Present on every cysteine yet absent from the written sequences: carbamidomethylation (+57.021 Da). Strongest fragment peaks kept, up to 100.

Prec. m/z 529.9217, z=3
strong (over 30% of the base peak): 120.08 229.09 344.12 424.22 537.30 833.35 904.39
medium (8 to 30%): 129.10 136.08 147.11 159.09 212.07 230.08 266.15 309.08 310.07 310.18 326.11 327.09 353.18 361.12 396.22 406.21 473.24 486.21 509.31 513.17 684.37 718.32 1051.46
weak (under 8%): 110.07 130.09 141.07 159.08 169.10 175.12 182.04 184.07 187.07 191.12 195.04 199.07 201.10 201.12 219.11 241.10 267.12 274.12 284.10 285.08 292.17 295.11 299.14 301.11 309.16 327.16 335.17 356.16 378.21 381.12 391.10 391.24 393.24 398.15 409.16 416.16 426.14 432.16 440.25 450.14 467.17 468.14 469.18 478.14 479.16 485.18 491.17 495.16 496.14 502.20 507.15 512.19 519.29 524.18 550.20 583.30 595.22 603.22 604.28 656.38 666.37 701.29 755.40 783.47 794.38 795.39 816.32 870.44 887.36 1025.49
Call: PPASAIFADNMYYK
Reliability: 99%
Mods: none | Molecular formula: C74H106N16O21S | Calculated mass: 1586.7439 Da | Share of listed intensity explained: 60% | Bond coverage: 11 of 13 | Source protein: Amidohydrolase-related domain-containing protein (SMACR_09539, A0A8S9A0V4) | Residues: 410-423 | Neutral mass: 1586.743 Da | Specificity: one end was not made by the enzyme
Marked peaks: 120.08 is imm F; 537.30 is b6; 424.22 is b5; 904.39 is y7; 833.35 is y6; 509.31 is a6; 136.08 is imm Y; 310.18 is y2; 684.37 is b7; 396.22 is a5; 473.24 is y3; 406.21 is b5-H2O; 147.11 is y1; 230.08 is internal DN; 718.32 is y5; 353.18 is b4; 266.15 is b3; 129.10 is y1-H2O; 1051.46 is y8; 361.12 is internal DNM; 130.09 is y1-NH3; 604.28 is y4; 191.12 is internal FA-CO; 327.16 is internal PASA; 656.38 is a7; 409.16 is internal NMY; 301.11 is internal ADN; 335.17 is b4-H2O; 816.32 is y6-NH3; 870.44 is b9; 432.16 is internal ADNM; 887.36 is y7-NH3; 524.18 is internal DNMY; 219.11 is internal FA; 519.29 is b6-H2O; 187.07 is internal AD; 701.29 is y5-NH3; 794.38 is parent^2; 666.37 is b7-H2O; 159.08 is internal AS; 292.17 is y2-H2O; 295.11 is internal MY; 440.25 is internal PASAI; 141.07 is internal AS-H2O; 169.10 is internal PA; 755.40 is b8; 267.12 is internal MY-CO

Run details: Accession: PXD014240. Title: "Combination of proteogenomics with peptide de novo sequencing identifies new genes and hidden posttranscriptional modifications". The biological material was derived from Sordaria macrospora. Conditions of this sample: strain: R19027 (wild type); genotype: wild type; genome: PRJNA391581; material: mycelium; time: 7 days; medium: BMM liquid medium; method: trypsin digestion, pH 8. Proteins were proteolysed with trypsin.